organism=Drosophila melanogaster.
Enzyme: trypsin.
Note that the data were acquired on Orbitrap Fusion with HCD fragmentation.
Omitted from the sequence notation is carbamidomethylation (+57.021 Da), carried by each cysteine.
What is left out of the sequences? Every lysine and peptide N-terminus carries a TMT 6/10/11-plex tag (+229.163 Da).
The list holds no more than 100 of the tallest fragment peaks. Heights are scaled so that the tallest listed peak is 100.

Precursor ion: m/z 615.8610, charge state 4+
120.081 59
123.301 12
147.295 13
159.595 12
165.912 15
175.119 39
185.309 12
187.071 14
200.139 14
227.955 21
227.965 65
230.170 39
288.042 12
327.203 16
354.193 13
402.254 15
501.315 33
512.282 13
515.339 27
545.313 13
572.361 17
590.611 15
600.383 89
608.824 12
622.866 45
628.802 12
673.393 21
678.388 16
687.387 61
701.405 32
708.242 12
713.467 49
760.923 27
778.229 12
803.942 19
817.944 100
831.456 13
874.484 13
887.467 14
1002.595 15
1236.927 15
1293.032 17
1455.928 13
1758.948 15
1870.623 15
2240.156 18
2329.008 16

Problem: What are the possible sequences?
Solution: {"ATLGEADKEFNLIVNLVR": "99%"}

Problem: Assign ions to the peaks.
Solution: 120.081: immonium F | 175.119: y1 | 187.071: internal GE | 230.170: cleaved tag | 327.203: internal IVN | 402.254: b2 | 501.315: y4 | 515.339: b3 | 572.361: b4 | 600.383: y5 | 622.866: b8++ | 678.388: b9-H2O++ | 687.387: b9++ | 701.405: b5 | 713.467: y6 | 760.923: b10++ | 817.944: b11++ | 874.484: b12++ | 887.467: b7

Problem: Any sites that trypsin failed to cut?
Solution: Yes, 1: after K8.

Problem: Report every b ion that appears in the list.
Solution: b2, b3, b4, b5, b7, b8, b9, b10, b11 and b12.

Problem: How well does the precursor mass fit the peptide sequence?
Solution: Calculated m/z: 615.8611; error: -0.2 ppm.

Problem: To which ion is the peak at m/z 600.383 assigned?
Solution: What appears at m/z 600.383 is y5, namely the last 5 residues (VNLVR), charge 1+.